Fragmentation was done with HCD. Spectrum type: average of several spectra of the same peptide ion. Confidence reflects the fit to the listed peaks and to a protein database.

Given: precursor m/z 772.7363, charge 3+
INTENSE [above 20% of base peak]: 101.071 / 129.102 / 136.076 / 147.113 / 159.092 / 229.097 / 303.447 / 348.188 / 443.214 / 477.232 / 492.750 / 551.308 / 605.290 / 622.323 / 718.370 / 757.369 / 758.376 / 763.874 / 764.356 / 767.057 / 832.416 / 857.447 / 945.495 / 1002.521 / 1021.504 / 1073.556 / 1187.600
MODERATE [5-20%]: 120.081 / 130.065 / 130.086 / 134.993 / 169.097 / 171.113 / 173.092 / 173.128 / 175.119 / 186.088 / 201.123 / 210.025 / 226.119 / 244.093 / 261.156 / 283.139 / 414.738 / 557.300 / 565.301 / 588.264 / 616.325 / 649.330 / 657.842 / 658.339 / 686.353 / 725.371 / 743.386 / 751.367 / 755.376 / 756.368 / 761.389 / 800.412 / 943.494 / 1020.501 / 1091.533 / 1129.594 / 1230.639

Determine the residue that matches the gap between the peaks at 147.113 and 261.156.
The residue matching the gap of 114.043 is asparagine (N), residue mass 114.043.

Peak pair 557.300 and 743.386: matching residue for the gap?
Measured gap 186.086 versus residue mass 186.079: a match to tryptophan (W).

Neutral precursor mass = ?
2315.187 Da, from (m/z − 1.00728) × 3.

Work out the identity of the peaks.
y1 +K 147.113 | y2 +N 261.156 | y3 +S 348.188 | y4 +E 477.232 | y5 +Q 605.290 | y6 +L 718.370 | y7 +N 832.416 | y8 +L 945.495 | y9 +G 1002.521 | y10 +A 1073.556 | y11 +N 1187.600 | b5 557.300 | b6 +W 743.386 | b8 +LS 943.494 | b10 +SV 1129.594 | b10++ 565.301 | b11++ +N 622.323 | b12++ +A 657.842 | b13++ +G 686.353 | y1-H2O 129.102 | y1-NH3 130.086 | y5-NH3 588.264 | y9-H2O++ 492.750 | b2-NH3 226.119 | b6-H2O 725.371 | b12-NH3++ 649.330 | prec-NH3+++ 767.057 | internal GL 171.113 | internal LS-CO 173.128 | internal NA 186.088 | internal LS 201.123 | imm(Q) 101.071 | imm(W) 159.092 | b12++ 13C 658.339

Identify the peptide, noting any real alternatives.
KNADKWLSSVNAGLNLQESNK
Reliability: high, 99%

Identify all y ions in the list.
y1, y2, y3, y4, y5, y6, y7, y8, y9, y10 and y11.

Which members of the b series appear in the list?
b5, b6, b8, b10, b11, b12 and b13.

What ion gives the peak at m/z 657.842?
The peak at m/z 657.842 is the ion b12++, which here means the first 12 residues (KNADKWLSSVNA), charge 2+.